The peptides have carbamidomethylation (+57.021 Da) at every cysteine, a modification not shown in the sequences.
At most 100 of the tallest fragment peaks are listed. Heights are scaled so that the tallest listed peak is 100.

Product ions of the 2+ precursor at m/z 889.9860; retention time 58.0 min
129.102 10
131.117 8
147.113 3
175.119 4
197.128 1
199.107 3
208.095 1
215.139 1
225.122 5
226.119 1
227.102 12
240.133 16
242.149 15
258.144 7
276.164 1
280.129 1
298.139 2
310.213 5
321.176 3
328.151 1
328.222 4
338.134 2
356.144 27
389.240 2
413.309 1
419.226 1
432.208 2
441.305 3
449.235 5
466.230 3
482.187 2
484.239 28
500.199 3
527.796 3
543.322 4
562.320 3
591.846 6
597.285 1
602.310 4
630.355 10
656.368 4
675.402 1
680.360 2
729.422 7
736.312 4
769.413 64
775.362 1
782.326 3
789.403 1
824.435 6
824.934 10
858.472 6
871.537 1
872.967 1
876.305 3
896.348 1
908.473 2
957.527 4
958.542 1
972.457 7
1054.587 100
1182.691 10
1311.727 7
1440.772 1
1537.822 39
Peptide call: IQPEEKPVEVSPAVTR
Confidence: 99%
Calculated monoisotopic mass: 1777.9574 Da
Mass error: +0.0 ppm
Cleavages seen: 12 of 15
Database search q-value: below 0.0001
From protein: Spartin (Spart, Q8R1X6)
Neutral mass: 1777.957 Da
Residues the ladder does not order: I1-Q2, P12-V14
What each peak is:
m/z 175.119: y1
m/z 197.128: PV internal
m/z 199.107: PE-CO internal
m/z 225.122: b2-NH3
m/z 226.119: QP internal
m/z 227.102: PE internal
m/z 240.133: EK-H2O internal
m/z 242.149: b2
m/z 258.144: EK internal
m/z 276.164: y2
m/z 338.134: PEE-H2O internal
m/z 356.144: PEE internal
m/z 484.239: PEEK internal
m/z 527.796: y10++
m/z 543.322: y5
m/z 591.846: y11++
m/z 597.285: b5
m/z 630.355: y6
m/z 656.368: y12++
m/z 680.360: PEEKPV internal
m/z 729.422: y7
m/z 769.413: y14++
m/z 824.435: y15-H2O++
m/z 824.934: y15-NH3++
m/z 858.472: y8
m/z 957.527: y9
m/z 1054.587: y10
m/z 1182.691: y11
m/z 1311.727: y12
m/z 1440.772: y13
m/z 1537.822: y14

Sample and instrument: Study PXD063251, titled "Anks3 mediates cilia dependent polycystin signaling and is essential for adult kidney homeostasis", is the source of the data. The sample analysed here came from Mus musculus. Experimental condition: strain: Pkd1 flox/flox; Pax8rtTA; TetOCre; material: primary kidney cell culture; extract: anti-Anks3 immunoprecipitate, 75 kDa gel band. Cleaved with trypsin. The instrument used was Q Exactive Plus.